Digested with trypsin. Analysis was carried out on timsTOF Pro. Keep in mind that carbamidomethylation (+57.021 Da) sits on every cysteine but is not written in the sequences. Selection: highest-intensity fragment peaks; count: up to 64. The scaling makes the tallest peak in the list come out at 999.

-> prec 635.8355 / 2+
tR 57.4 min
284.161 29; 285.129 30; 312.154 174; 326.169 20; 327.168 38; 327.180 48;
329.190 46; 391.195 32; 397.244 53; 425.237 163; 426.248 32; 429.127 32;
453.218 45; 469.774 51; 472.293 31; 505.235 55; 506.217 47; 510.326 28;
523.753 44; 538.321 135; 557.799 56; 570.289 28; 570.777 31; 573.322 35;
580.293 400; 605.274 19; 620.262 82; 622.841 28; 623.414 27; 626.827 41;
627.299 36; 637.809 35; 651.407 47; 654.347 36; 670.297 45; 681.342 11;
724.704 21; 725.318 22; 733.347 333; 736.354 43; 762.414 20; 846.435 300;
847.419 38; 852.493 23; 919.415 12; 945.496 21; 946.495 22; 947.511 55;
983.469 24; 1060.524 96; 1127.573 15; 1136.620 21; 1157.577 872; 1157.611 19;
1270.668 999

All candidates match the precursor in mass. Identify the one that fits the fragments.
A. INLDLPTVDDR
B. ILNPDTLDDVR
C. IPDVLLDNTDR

Answer: C, IPDVLLDNTDR. Matches (b and y ions) = 1 for A, 2 for B and 12 for C.

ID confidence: secure, 99%
Fragment matches:
ion	m/z
y_3+	391.195
y_4+	505.235
y_5+	620.262
y_6+	733.347
y_7+	846.435
y_8+	945.496
y_9+	1060.524
y_10+	1157.577
b_3+	326.169
b_4+	425.237
b_5+	538.321
b_6+	651.407
y_10-H2O++	570.289
y_10-NH3++	570.777
a_4+	397.244
a_5+	510.326
a_6+	623.414
p-H2O++	626.827
p+	1270.668
internal PDV	312.154
y_8+ 13C	946.495